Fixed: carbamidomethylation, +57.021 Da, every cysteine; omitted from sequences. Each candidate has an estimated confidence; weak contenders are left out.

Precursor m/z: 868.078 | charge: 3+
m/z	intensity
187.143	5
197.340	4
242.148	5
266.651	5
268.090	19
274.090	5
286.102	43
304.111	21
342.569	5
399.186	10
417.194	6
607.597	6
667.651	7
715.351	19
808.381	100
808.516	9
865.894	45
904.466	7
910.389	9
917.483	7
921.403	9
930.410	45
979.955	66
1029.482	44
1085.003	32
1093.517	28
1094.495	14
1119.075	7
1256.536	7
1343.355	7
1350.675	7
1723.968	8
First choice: DSTIQVVEN[+0.9840]GESSQGRFSVQMFR (confidence 90%)
Chemical formula: C109H172N32O40S | Calculated monoisotopic mass: 2601.2129 Da | Protein match: Uromodulin (UMOD, P07911) | Position in protein: 532-554 | Neutral mass: 2601.212 Da
Fragment assignments:
187.143	5	?
197.340	4	?
242.148	5	internal-IQ
266.651	5	?
268.090	19	?
274.090	5	?
286.102	43	b3-18
304.111	21	b3
342.569	5	?
399.186	10	b4-18
417.194	6	b4
607.597	6	?
667.651	7	?
715.351	19	y12(2+)
808.381	100	y14(2+)
808.516	9	?
865.894	45	y15(2+)
904.466	7	?
910.389	9	?
917.483	7	?
921.403	9	y16-18(2+)
930.410	45	y16(2+)
979.955	66	y17(2+)
1029.482	44	y18(2+)
1085.003	32	y19-17(2+)
1093.517	28	y19(2+)
1094.495	14	?
1119.075	7	?
1256.536	7	?
1343.355	7	?
1350.675	7	?
1723.968	8	?

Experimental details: Sample organism: Homo sapiens. The digest was prepared with trypsin. The peptide ions were fragmented by HCD.